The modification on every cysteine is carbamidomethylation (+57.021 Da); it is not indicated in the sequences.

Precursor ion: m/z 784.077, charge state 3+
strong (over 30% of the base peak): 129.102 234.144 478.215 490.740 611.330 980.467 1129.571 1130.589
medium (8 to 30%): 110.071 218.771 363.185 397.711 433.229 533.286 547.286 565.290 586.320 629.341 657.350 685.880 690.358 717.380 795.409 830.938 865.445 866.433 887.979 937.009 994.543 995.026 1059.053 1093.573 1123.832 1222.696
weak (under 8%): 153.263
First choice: RCNILHADIKPDNILVN[Deamidated]ESK
Assignment confidence: almost certain, 98%
Calculated mass: 2349.2111 Da | Intensity explained: 79% | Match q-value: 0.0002 | Source protein: Serine/threonine-protein kinase PRP4 homolog (PRP4K, Q13523) | Protein positions: 808-827 | Measured neutral mass: 2349.209 Da | Order not shown by the fragments: R1-L5, P11-D12, N13-I14, L15-V16, S19-K20
Peak identities: Imm-H = 110.071, y1-H2O = 129.102, y2 = 234.144, y3 = 363.185, b6^2 = 397.711, b7^2 = 433.229, y4 = 478.215, b8^2 = 490.740, b9^2 = 547.286, y10^2 = 565.290, b10^2 = 611.330, y11^2 = 629.341, b5 = 657.350, y12^2 = 685.880, y6 = 690.358, b12^2 = 717.380, b14^2 = 830.938, b7 = 865.445, b16^2 = 937.009, b8 = 980.467, b18^2 = 1059.053, b9 = 1093.573, y10 = 1129.571

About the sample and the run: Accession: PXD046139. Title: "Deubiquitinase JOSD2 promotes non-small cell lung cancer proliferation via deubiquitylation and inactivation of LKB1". The specimen is from Homo sapiens. Cleavage enzyme: trypsin. For these measurements the instrument was Q Exactive Plus and fragmentation was done by HCD.